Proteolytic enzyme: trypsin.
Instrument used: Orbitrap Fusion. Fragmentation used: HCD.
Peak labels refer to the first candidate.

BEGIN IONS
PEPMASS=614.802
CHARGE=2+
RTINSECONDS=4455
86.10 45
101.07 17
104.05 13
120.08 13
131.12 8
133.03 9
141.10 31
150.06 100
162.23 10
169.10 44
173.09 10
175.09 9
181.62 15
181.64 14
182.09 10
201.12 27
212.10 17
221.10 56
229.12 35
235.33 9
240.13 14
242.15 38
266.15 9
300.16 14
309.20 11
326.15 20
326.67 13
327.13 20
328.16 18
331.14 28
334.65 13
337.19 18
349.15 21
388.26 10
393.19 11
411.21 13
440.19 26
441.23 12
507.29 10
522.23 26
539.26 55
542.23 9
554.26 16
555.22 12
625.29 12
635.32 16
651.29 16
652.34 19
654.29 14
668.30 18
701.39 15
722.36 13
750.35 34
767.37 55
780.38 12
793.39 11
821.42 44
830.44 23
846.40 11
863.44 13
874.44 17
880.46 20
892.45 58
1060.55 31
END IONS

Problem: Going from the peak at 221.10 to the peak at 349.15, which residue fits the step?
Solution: A gap of 128.05 fits glutamine (Q), residue mass 128.06.

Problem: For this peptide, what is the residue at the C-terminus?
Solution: M = methionine.

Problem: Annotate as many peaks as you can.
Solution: 150.06 = y(1) | 221.10 = y(2) | 349.15 = y(3) | 229.12 = b(2) | 554.26 = b(5) | 668.30 = b(6) | 767.37 = b(7) | 880.46 = b(8) | 331.14 = y(3)-H2O | 750.35 = b(7)-NH3 | 201.12 = a(2) | 326.15 = internal PNN | 327.13 = internal DPN | 328.16 = internal NNV | 440.19 = internal PNNN | 539.26 = internal PNNNV | 652.34 = internal PNNNVI | 86.10 = immonium L/I | 101.07 = immonium Q | 104.05 = immonium M

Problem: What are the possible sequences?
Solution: IDPNNNVIQAM [99%]

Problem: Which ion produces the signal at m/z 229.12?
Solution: Peak at m/z 229.12, assigned b(2): the first 2 residues (ID), charge 1+.